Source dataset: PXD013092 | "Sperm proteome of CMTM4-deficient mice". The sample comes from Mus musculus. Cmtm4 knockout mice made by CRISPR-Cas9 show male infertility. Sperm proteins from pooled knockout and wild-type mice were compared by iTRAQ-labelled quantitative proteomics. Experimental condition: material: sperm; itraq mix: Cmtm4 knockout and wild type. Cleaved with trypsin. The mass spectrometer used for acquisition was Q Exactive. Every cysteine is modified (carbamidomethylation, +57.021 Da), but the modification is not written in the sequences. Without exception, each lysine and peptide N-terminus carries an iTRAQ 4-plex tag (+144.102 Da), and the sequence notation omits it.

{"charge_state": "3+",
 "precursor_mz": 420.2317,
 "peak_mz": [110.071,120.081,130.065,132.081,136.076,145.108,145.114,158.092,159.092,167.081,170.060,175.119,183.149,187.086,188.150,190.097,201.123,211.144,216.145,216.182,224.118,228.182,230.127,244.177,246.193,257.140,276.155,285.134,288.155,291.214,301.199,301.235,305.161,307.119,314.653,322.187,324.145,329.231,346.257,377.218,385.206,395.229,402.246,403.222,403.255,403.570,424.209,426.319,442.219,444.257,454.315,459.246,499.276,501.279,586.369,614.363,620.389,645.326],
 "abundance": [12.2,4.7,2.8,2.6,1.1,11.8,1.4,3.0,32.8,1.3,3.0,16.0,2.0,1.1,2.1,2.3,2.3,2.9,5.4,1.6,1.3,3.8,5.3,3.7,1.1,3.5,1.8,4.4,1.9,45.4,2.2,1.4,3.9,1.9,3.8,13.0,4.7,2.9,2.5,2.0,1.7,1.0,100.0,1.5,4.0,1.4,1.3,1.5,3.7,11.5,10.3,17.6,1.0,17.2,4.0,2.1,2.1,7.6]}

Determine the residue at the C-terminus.
Residue: arginine (R).

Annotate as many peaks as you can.
175.119 → y1
322.187 → y2
459.246 → y3
230.127 → y3++
645.326 → y4
216.145 → b1
329.231 → b2
444.257 → b3
501.279 → b4
614.363 → b5
158.092 → y1-NH3
305.161 → y2-NH3
442.219 → y3-NH3
314.653 → y4-NH3++
188.150 → a1
301.235 → a2
586.369 → a5
257.140 → int(HF-CO)
285.134 → int(HF)
324.145 → int(WH)
110.071 → immonium H
120.081 → immonium F
159.092 → immonium W
145.108 → whole tag

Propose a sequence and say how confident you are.
ALDGLWHFR (prob. 0.99)

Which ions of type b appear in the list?
b1, b2, b3, b4 and b5.